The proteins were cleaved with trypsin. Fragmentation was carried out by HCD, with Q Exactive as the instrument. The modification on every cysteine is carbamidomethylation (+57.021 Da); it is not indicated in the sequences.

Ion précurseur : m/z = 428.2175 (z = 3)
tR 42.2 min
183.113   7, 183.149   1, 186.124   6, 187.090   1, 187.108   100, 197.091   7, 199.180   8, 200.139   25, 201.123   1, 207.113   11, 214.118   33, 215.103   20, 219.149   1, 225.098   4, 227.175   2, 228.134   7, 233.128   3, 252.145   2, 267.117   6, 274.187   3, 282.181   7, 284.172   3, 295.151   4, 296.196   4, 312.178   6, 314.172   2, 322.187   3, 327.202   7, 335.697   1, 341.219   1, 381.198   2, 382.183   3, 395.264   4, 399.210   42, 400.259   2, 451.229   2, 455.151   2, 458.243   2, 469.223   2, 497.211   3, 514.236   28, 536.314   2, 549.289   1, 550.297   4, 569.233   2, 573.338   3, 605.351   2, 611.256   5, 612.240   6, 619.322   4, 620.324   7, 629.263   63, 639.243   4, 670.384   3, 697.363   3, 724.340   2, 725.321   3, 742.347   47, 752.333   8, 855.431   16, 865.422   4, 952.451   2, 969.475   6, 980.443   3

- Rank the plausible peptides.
  DVVNLIDDSHR [0.99]

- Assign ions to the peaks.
  186.124 [VN-CO internal]; 187.108 [a2]; 197.091 [b2-H2O]; 199.180 [LI-CO internal]; 200.139 [NL-CO internal]; 214.118 [VN internal]; 215.103 [b2]; 225.098 [SH internal]; 227.175 [LI internal]; 228.134 [NL internal]; 295.151 [y2-NH3]; 312.178 [y2]; 314.172 [b3]; 327.202 [VNL internal]; 341.219 [NLI internal]; 381.198 [y3-H2O]; 382.183 [y3-NH3]; 399.210 [y3]; 455.151 [DDSH internal]; 497.211 [y4-NH3]; 514.236 [y4]; 611.256 [y5-H2O]; 612.240 [y5-NH3]; 629.263 [y5]; 724.340 [y6-H2O]; 725.321 [y6-NH3]; 742.347 [y6]; 855.431 [y7]; 952.451 [y8-NH3]; 969.475 [y8]